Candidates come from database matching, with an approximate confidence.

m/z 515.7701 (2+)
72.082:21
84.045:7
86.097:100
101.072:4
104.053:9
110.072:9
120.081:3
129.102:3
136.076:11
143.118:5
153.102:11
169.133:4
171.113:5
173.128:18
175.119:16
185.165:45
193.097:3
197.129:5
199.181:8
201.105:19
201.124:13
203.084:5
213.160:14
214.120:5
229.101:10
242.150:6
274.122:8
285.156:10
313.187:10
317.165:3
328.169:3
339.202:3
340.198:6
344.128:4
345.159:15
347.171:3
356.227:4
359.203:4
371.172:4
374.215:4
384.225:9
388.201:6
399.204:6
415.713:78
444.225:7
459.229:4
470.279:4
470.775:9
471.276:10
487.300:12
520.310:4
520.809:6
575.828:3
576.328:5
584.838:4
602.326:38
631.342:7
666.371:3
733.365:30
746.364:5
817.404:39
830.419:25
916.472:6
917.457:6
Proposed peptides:
1. LSPMDLQAR, 0.99
PTMs: none | Elemental formula: C43H75N13O14S | Calculated monoisotopic mass: 1029.5277 Da | Share of listed intensity explained: 54% | Source protein: ADP/GDP-polyphosphate phosphotransferase (Pden_3709, A1B8D2) | Protein positions: 211-219 | Residues the ladder does not order: Q7-A8
Ion assignments:
m/z 86.10: immonium L/I
m/z 415.71: y7++
m/z 602.33: y5
m/z 733.37: y6
m/z 830.42: y7
m/z 201.11: int(PM-CO)
m/z 173.13: a2
m/z 175.12: y1
m/z 201.12: b2
m/z 487.30: y4
m/z 229.10: int(PM)
m/z 313.19: int(LQA)
m/z 104.05: immonium M
m/z 84.05: immonium Q-NH3
m/z 242.15: int(LQ)
m/z 917.46: y8
m/z 344.13: int(PMD)
m/z 374.22: y3
m/z 101.07: immonium Q
m/z 459.23: y8++

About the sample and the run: The sample derives from Paracoccus denitrificans SD1. Sample details: material: cells. Proteins were digested with trypsin. Which instrument and fragmentation? Orbitrap Exploris 480 and HCD.